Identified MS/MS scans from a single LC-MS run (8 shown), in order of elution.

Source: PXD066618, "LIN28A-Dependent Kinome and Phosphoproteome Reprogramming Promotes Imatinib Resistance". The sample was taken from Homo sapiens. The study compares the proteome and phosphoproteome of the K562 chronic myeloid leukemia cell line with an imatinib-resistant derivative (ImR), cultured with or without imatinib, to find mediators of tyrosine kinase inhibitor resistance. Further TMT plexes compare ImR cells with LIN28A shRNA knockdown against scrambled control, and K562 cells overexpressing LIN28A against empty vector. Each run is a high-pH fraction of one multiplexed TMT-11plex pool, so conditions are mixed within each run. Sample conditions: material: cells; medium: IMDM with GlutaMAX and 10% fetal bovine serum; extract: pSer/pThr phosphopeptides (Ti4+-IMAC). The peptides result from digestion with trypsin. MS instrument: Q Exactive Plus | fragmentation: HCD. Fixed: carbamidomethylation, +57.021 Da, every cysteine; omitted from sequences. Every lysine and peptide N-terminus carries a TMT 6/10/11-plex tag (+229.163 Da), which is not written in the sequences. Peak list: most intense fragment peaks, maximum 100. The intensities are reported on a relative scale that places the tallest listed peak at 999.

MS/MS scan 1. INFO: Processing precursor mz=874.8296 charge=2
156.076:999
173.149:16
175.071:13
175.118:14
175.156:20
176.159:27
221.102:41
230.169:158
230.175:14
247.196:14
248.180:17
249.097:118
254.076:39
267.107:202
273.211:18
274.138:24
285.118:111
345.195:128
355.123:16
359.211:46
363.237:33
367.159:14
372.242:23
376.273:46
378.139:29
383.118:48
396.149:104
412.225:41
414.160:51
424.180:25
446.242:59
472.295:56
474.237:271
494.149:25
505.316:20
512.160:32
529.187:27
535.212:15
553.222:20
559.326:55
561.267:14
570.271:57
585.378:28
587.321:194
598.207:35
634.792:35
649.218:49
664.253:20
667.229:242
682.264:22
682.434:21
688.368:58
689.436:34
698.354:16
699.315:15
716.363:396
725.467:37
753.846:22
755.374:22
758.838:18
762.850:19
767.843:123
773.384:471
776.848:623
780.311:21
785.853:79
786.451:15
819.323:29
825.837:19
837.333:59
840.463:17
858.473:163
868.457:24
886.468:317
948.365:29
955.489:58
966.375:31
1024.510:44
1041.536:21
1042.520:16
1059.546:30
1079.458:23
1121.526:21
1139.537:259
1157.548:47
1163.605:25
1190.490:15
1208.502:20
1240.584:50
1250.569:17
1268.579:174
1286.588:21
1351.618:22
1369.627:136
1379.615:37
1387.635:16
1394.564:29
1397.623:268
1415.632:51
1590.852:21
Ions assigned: {"156.076": "y1", "230.169": "cleaved tag", "267.107": "y2-H2O", "285.118": "y2", "345.195": "b1", "396.149": "y3-H2O", "414.160": "y3", "446.242": "a2", "474.237": "b2", "529.187": "y4", "559.326": "a3", "587.321": "b3", "598.207": "y5-H3PO4", "688.368": "a4", "698.354": "b4-H2O", "716.363": "b4", "755.374": "b5-H2O", "773.384": "b5", "825.837": "precursor-H3PO4^2+", "858.473": "a6", "868.457": "b6-H2O", "886.468": "b6", "955.489": "b7-H3PO4"}
Candidate peptides:
1) DEIEGLS[+79.9663]S[+79.9663]DEEH [0.99]
Monoisotopic mass: 1747.6430 Da; Backbone bonds with an ion: 10 of 11; Organism: Homo sapiens

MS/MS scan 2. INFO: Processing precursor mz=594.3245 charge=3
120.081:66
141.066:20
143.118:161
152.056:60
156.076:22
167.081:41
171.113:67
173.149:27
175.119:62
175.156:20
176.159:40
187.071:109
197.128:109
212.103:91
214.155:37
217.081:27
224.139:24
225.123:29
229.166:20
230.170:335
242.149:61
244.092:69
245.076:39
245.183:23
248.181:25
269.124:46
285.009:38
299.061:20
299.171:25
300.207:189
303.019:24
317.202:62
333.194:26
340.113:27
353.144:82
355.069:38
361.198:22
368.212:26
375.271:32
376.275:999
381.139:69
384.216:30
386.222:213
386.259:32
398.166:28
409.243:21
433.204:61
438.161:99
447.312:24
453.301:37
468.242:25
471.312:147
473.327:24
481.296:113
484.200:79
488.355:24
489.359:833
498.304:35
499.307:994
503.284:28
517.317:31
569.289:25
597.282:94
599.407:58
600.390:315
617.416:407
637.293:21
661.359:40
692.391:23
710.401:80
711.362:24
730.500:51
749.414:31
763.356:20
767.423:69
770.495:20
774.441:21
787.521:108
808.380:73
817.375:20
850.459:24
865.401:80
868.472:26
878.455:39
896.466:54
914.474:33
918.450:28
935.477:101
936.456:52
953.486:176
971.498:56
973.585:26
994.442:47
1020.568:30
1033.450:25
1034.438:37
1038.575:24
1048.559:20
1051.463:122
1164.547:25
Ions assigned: {"143.118": "internal GL-CO", "171.113": "internal GL", "187.071": "internal GE", "212.103": "internal PN", "214.155": "internal LQ-CO", "230.170": "cleaved tag", "242.149": "internal LQ", "244.092": "internal GEG", "245.183": "y2^2+", "269.124": "internal PNG", "299.171": "internal GLQ", "317.202": "b1", "376.275": "y1", "386.222": "b2-H3PO4", "398.166": "internal PNGE", "484.200": "b2", "489.359": "y2", "499.307": "b3-H3PO4", "569.289": "a3", "597.282": "b3", "599.407": "y3-H2O", "600.390": "y3-NH3", "617.416": "y3", "710.401": "b5-H3PO4", "730.500": "y4", "767.423": "b6-H3PO4", "770.495": "y5-NH3", "787.521": "y5", "808.380": "b5", "865.401": "b6", "896.466": "b7-H3PO4", "953.486": "b8-H3PO4", "973.585": "y7", "994.442": "b7", "1033.450": "b8-H2O", "1034.438": "b8-NH3", "1051.463": "b8", "1164.547": "b9"}
Candidate peptides:
1) SS[+79.9663]LPNGEGLQLK [0.98]
Monoisotopic mass: 1779.9538 Da; Backbone bonds with an ion: 10 of 11; Organism: Homo sapiens

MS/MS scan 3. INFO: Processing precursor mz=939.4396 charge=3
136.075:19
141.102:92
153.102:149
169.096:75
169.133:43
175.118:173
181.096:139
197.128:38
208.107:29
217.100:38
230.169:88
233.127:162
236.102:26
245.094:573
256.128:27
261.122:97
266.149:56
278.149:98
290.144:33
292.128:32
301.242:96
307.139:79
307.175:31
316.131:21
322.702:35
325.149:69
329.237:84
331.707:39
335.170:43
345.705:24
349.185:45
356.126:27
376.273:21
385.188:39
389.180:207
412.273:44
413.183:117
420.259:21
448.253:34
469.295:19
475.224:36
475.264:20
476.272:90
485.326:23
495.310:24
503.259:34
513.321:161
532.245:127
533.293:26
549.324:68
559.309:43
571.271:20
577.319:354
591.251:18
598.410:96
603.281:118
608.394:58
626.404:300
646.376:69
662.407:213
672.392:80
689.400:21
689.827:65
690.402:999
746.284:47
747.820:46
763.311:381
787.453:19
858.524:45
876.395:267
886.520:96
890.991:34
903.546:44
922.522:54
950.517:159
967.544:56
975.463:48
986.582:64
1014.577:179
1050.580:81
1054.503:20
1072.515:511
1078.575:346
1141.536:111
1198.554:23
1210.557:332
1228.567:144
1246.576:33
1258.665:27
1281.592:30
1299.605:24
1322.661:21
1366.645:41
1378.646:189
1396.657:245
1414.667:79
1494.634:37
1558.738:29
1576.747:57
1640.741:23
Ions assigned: {"136.075": "imm(Y)", "141.102": "internal PA-CO", "169.096": "internal PA", "169.133": "internal PV-CO", "175.118": "y1", "197.128": "internal PV", "217.100": "internal PM[+15.9949]-CO", "230.169": "cleaved tag", "233.127": "internal PY-CO", "245.094": "internal PM[+15.9949]", "256.128": "internal PAS", "261.122": "internal PY", "290.144": "y2", "292.128": "internal YQ", "301.242": "a1", "316.131": "internal M[+15.9949]PA", "329.237": "b1", "389.180": "internal PYQ", "412.273": "b2-CH4SO", "413.183": "internal PM[+15.9949]PA", "475.224": "y4", "476.272": "b2", "513.321": "b3-CH4SO", "532.245": "y5", "549.324": "a3", "559.309": "b3-H2O", "571.271": "y11-H3PO4^2+", "577.319": "b3", "603.281": "y6", "626.404": "b4-CH4SO", "662.407": "a4", "672.392": "b4-H2O", "690.402": "b4", "746.284": "y7-NH3", "747.820": "y14^2+", "763.311": "y7", "787.453": "b5", "876.395": "y8", "886.520": "b6-CH4SO", "922.522": "a6", "950.517": "b6", "975.463": "y9", "1014.577": "b7-CH4SO", "1050.580": "a7", "1054.503": "y10-H2O", "1072.515": "y10", "1078.575": "b7", "1141.536": "y11-H3PO4", "1228.567": "y12-H3PO4", "1258.665": "b9-CH4SO", "1299.605": "y13-H3PO4", "1322.661": "b9", "1396.657": "y14-H3PO4", "1494.634": "y14", "1640.741": "y16-H3PO4"}
Candidate peptides:
1) VM[+15.9949]TIPYQPM[+15.9949]PASS[+79.9663]PVICAGGQDR [0.98]
Monoisotopic mass: 2815.2947 Da; Backbone bonds with an ion: 17 of 22; Organism: Homo sapiens

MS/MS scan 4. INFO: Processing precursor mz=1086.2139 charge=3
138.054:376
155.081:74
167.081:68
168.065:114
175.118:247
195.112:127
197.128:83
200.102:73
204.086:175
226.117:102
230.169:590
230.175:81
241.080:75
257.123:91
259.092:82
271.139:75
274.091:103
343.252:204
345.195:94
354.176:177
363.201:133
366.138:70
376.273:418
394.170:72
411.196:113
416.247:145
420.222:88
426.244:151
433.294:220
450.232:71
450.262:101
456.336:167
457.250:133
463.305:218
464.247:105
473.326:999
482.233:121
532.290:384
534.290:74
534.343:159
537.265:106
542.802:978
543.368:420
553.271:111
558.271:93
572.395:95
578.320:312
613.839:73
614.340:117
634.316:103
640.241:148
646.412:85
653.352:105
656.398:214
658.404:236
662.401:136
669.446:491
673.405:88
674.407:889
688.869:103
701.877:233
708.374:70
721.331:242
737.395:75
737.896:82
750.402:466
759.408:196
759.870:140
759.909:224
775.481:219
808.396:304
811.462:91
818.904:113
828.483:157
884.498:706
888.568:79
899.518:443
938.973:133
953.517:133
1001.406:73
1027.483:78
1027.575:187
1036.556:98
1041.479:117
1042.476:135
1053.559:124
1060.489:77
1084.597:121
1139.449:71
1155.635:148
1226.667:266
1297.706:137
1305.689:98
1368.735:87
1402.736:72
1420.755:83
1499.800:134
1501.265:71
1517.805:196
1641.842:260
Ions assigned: {"155.081": "internal PG", "195.112": "internal PP", "200.102": "internal AQ", "226.117": "internal QP", "230.169": "cleaved tag", "257.123": "internal GAQ", "271.139": "internal GAAA", "343.252": "b1", "354.176": "internal PGAQ", "363.201": "internal PPPA", "376.273": "y1", "411.196": "internal PGAQG", "456.336": "b2", "464.247": "internal PPPAT", "473.326": "y2", "482.233": "internal PGAQGA", "543.368": "b3", "646.412": "a4", "656.398": "b4-H2O", "658.404": "y4", "674.407": "b4", "759.408": "y13-H3PO4^2+", "759.870": "y12^2+", "759.909": "y13-H3PO4^2+ isotope", "808.396": "y13^2+", "828.483": "b6", "884.498": "y6", "899.518": "b7", "953.517": "y7-H3PO4", "1027.575": "b8", "1053.559": "precursor-H3PO4^3+", "1084.597": "b9", "1155.635": "b10", "1226.667": "b11", "1297.706": "b12", "1368.735": "b13", "1420.755": "y12-H3PO4", "1517.805": "y13-H3PO4", "1641.842": "b16"}
Candidate peptides:
1) LLSMPGAQGAAAAGSEPPPATTS[+79.9663]PEGQPK [0.95]
Monoisotopic mass: 3255.6252 Da; Backbone bonds with an ion: 18 of 28; Organism: Homo sapiens

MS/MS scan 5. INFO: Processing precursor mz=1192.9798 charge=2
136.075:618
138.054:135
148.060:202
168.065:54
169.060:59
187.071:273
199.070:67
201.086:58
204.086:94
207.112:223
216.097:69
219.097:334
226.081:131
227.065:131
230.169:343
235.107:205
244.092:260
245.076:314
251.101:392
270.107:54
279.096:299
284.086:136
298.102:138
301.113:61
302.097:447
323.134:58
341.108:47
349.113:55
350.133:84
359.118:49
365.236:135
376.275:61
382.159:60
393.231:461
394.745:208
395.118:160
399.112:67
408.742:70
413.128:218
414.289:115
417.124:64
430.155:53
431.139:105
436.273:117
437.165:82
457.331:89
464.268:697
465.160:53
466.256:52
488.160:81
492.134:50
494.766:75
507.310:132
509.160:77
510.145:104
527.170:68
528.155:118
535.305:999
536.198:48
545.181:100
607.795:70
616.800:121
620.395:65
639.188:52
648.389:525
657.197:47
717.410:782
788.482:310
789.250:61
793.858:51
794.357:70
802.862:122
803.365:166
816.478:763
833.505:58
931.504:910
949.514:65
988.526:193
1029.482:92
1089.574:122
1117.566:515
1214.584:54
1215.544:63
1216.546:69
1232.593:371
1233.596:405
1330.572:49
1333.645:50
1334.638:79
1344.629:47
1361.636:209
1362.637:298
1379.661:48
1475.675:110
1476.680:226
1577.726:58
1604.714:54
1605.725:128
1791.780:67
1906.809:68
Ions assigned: {"136.075": "imm(Y)", "148.060": "y1", "169.060": "internal GE-H2O", "187.071": "internal GE", "201.086": "y2-H2O", "207.112": "internal YA-CO", "216.097": "internal EN-CO", "219.097": "y2", "226.081": "internal EN-H2O", "227.065": "internal ED-H2O", "230.169": "cleaved tag", "235.107": "internal YA", "244.092": "internal EN", "245.076": "internal ED", "251.101": "internal DY-CO", "279.096": "internal DY", "284.086": "internal DGE-H2O", "301.113": "internal NEG", "302.097": "internal DGE", "341.108": "internal DEN-H2O", "350.133": "internal DYA", "359.118": "internal DEN", "365.236": "a1", "382.159": "y3", "393.231": "b1", "417.124": "internal DGED", "430.155": "internal ENEG", "431.139": "internal GEDE", "436.273": "a2", "464.268": "b2", "465.160": "internal GEDY", "488.160": "internal EDEN", "507.310": "a3", "535.305": "b3", "620.395": "a4", "648.389": "b4", "717.410": "b5-H3PO4", "816.478": "b6-H3PO4", "931.504": "b7-H3PO4", "988.526": "b8-H3PO4", "1029.482": "b7", "1117.566": "b9-H3PO4", "1215.544": "b9", "1216.546": "b9 isotope", "1232.593": "b10-H3PO4", "1233.596": "b10-H3PO4 isotope", "1330.572": "b10", "1361.636": "b11-H3PO4", "1362.637": "b11-H3PO4 isotope", "1475.675": "b12-H3PO4", "1604.714": "b13-H3PO4"}
Candidate peptides:
1) YAALS[+79.9663]VDGEDENEGEDYAE [0.99]
Monoisotopic mass: 2383.9420 Da; Backbone bonds with an ion: 10 of 18; Organism: Homo sapiens

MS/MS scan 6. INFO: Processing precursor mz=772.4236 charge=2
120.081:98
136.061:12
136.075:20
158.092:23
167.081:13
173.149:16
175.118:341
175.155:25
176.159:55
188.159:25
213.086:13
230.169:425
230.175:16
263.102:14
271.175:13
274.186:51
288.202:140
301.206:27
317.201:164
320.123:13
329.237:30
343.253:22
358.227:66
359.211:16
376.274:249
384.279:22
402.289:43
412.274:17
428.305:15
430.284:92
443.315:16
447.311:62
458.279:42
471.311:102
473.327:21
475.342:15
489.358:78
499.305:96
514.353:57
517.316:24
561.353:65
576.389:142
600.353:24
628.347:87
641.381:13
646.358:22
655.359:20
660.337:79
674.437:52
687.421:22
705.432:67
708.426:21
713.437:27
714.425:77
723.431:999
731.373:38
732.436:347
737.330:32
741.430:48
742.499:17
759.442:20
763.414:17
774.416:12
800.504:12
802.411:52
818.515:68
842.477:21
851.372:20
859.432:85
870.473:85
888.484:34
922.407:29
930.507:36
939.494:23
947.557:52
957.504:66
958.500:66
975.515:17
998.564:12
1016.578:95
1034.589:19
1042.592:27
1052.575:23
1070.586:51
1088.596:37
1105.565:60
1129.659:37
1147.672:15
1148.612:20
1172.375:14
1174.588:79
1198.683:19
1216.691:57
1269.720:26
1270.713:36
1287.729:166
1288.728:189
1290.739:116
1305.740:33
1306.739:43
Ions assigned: {"230.169": "cleaved tag", "317.201": "b1", "376.274": "y1", "402.289": "a2", "412.274": "b2-H2O", "430.284": "b2", "489.358": "y2", "499.305": "b3-H3PO4", "576.389": "y3", "628.347": "b4-H3PO4", "687.421": "y4-H2O", "705.432": "y4", "723.431": "precursor-H3PO4^2+", "741.430": "b5-H3PO4", "763.414": "precursor-H2O^2+", "800.504": "y5-H2O", "818.515": "y5", "870.473": "b6-H3PO4", "947.557": "y6", "957.504": "b7-H3PO4", "958.500": "b7-H3PO4 isotope", "1016.578": "y7-H3PO4", "1070.586": "b8-H3PO4", "1129.659": "y8-H3PO4"}
Candidate peptides:
1) SLS[+79.9663]ELESLK [0.99]
Monoisotopic mass: 1542.8312 Da; Backbone bonds with an ion: 8 of 8; Organism: Homo sapiens

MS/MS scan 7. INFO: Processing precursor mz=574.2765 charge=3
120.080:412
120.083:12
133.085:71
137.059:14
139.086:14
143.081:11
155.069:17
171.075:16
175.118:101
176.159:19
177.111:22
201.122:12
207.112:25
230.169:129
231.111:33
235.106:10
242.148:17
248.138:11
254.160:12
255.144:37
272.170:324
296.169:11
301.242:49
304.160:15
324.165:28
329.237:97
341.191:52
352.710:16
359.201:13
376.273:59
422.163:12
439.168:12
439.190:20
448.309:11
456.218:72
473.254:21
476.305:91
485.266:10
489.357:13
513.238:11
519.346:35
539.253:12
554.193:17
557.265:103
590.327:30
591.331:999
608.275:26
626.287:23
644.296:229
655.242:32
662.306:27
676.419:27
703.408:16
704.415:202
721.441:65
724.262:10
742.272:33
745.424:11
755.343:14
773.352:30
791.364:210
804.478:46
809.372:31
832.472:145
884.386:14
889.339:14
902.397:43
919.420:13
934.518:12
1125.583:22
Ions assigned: {"120.080": "imm(F)", "175.118": "y1", "207.112": "internal FS-CO", "230.169": "cleaved tag", "235.106": "internal FS", "242.148": "internal LQ", "254.160": "y2-H2O", "255.144": "y2-NH3", "272.170": "y2", "301.242": "a1", "329.237": "b1", "341.191": "y3-H3PO4", "439.168": "y3", "448.309": "a2", "456.218": "y4-H3PO4", "476.305": "b2", "554.193": "y4", "557.265": "y5-H3PO4", "591.331": "b3", "644.296": "y6-H3PO4", "655.242": "y5", "676.419": "a4", "704.415": "b4", "724.262": "y6-H2O", "742.272": "y6", "791.364": "y7-H3PO4", "804.478": "a5", "832.472": "b5", "889.339": "y7", "919.420": "y8-H3PO4"}
Candidate peptides:
1) VFDLQFSTDS[+79.9663]PR [0.99]
Monoisotopic mass: 1719.8072 Da; Backbone bonds with an ion: 11 of 11; Organism: Homo sapiens

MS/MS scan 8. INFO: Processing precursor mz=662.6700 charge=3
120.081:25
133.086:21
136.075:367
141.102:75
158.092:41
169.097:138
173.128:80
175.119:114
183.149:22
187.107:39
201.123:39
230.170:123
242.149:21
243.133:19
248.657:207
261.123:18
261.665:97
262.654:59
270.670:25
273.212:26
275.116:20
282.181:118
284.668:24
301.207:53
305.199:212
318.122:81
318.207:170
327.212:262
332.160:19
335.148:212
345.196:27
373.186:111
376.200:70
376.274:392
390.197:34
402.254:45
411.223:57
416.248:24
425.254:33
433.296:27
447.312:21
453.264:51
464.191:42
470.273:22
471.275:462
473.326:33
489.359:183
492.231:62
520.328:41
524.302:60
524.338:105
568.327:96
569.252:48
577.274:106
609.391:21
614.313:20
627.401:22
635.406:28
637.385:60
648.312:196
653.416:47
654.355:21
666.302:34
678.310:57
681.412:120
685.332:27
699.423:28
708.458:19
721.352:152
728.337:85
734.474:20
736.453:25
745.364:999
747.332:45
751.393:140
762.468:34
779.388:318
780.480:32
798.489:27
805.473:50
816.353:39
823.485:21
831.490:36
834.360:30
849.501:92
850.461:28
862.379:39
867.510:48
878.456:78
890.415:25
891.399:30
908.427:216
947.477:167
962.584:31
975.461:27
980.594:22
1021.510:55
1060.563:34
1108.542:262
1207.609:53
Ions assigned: {"136.075": "imm(Y)", "141.102": "internal PA-CO", "158.092": "y1-NH3", "169.097": "internal PA", "173.128": "internal SL-CO", "175.119": "y1", "187.107": "internal VS", "201.123": "internal SL", "230.170": "cleaved tag", "243.133": "internal LE", "261.123": "internal YP", "273.212": "a1", "282.181": "internal PAL", "301.207": "b1", "318.122": "y2-NH3", "332.160": "internal YPA", "335.148": "y2", "373.186": "y6^2+", "402.254": "b2", "411.223": "internal PALE", "464.191": "y3", "471.275": "b3-H3PO4", "568.327": "b4-H3PO4", "569.252": "b3", "577.274": "y4", "648.312": "y5", "666.302": "b4", "681.412": "b5-H3PO4", "728.337": "y6-NH3", "745.364": "y6", "751.393": "a5", "779.388": "b5", "780.480": "b6-H3PO4", "850.461": "a6", "867.510": "b7-H3PO4", "878.456": "b6", "890.415": "y7-H2O", "891.399": "y7-NH3", "908.427": "y7", "947.477": "b7-H2O", "980.594": "b8-H3PO4", "1021.510": "y8", "1060.563": "b8-H2O", "1108.542": "y9", "1207.609": "y10"}
Candidate peptides:
1) ATS[+79.9663]PLVSLYPALECR [0.98]
Monoisotopic mass: 1984.9896 Da; Backbone bonds with an ion: 14 of 14; Organism: Homo sapiens